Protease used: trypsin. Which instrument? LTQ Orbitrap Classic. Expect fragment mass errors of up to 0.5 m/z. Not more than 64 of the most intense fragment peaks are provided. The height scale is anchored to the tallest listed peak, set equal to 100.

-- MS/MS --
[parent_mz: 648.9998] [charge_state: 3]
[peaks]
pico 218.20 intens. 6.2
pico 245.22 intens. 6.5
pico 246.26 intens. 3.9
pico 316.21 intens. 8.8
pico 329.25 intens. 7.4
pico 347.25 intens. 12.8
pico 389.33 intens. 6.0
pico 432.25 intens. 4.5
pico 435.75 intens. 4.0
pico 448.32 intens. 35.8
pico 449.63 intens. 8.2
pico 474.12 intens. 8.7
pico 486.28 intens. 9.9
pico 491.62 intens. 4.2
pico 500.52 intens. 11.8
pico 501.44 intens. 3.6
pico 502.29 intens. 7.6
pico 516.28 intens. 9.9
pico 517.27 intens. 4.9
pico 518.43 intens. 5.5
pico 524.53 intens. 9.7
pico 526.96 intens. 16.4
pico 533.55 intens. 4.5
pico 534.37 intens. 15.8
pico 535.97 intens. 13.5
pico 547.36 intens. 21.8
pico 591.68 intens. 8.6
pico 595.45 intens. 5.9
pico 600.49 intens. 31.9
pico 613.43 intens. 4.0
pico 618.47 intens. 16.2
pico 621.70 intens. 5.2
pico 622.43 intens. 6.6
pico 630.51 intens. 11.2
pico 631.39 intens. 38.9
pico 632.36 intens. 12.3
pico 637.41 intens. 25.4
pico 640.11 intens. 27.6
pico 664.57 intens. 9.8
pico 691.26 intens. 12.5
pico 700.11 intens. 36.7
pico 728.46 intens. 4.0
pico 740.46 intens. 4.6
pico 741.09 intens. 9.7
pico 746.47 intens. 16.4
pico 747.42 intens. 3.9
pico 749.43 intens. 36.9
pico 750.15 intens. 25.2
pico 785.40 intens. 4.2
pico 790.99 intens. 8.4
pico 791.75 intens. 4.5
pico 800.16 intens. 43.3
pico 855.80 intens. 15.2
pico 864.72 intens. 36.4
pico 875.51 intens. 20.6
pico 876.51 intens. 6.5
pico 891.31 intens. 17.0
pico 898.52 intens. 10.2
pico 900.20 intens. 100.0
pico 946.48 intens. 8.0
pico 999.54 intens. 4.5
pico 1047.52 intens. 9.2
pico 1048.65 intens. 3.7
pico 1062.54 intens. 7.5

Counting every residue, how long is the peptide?
A total of 18 residues.

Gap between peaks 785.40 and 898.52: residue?
The gap comes to 113.12. The residue that fits is leucine or isoleucine (L/I), residue mass 113.08.

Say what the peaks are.
218.20  y2
329.25  y3-18
347.25  y3
448.32  y4
474.12  y9(2+)
486.28  b4
500.52  b9(2+)
524.53  y10(2+)
526.96  b10-18(2+)
535.97  b10(2+)
547.36  y5
600.49  b11(2+) or b5
618.47  y6
664.57  b12(2+) or y13-18(2+)
700.11  b13(2+)
740.46  b14-18(2+)
746.47  y7
747.42  y7 isotope
749.43  b14(2+)
785.40  b7
790.99  b15-18(2+)
800.16  b15(2+)
864.72  b16(2+)
875.51  y8
876.51  y8 isotope
898.52  b8
900.20  b17(2+)
946.48  y9
999.54  b9
1047.52  y10
1048.65  y10 isotope

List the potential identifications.
KEEVNQGLTAEQAVTEAK (99%)

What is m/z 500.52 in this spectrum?
What appears at m/z 500.52 is b9(2+), namely the first 9 residues (KEEVNQGLT), charge 2+.